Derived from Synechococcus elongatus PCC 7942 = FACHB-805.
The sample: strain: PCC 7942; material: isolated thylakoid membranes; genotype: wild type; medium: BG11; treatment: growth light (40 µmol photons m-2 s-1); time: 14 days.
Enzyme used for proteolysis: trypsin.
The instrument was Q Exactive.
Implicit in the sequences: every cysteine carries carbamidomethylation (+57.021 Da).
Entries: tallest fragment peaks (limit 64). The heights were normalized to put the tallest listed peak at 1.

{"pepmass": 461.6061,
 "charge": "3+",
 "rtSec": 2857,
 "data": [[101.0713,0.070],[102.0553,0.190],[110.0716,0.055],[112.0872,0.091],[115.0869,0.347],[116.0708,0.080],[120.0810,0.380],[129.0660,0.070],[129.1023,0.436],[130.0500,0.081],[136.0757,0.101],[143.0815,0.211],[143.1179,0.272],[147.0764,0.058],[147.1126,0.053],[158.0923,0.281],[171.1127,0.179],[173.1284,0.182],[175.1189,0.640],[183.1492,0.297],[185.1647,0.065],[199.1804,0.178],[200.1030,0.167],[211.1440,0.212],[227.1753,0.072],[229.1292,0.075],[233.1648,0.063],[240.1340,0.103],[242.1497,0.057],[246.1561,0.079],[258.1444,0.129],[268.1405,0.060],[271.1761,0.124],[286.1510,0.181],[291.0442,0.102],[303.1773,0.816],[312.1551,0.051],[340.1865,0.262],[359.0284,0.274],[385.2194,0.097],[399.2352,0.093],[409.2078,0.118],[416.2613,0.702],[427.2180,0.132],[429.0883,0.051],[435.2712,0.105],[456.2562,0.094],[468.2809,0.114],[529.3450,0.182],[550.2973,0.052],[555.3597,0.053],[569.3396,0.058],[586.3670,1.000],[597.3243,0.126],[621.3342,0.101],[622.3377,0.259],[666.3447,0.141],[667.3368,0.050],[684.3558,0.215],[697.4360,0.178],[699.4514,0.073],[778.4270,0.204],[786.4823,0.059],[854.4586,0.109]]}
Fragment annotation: 175.1189 y1 +R, 246.1561 y2 +A, 303.1773 y3 +G, 416.2613 y4 +L, 529.3450 y5 +L, 586.3670 y6 +G, 699.4514 y7 +I, 786.4823 y8 +S, 258.1444 b2 +KE, 468.2809 b4 +PI, 597.3243 b5 +E, 684.3558 b6 +S, 854.4586 b8 +IG, 158.0923 y1-NH3, 229.1292 y2-NH3, 286.1510 y3-NH3, 399.2352 y4-NH3, 240.1340 b2-H2O, 666.3447 b6-H2O, 101.0713 int(GA-CO), 129.0660 int(GA), 143.1179 int(IG-CO), 171.1127 int(IG), 183.1492 int(PI-CO), 199.1804 int(LL-CO), 211.1440 int(PI), 227.1753 int(LL), 242.1497 int(LGA), 340.1865 int(EPI), 427.2180 int(PIES), 102.0553 E immonium, 112.0872 R-NH3 immonium
Leading candidate: KEPIESIGLLGAR, probability 99%
Mods: none; Formula: C61H107N17O19; Bond coverage: 10 of 12; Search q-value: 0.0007; Protein match: Allophycocyanin alpha-B chain (syc1273_d, P11390); Residues: 101-113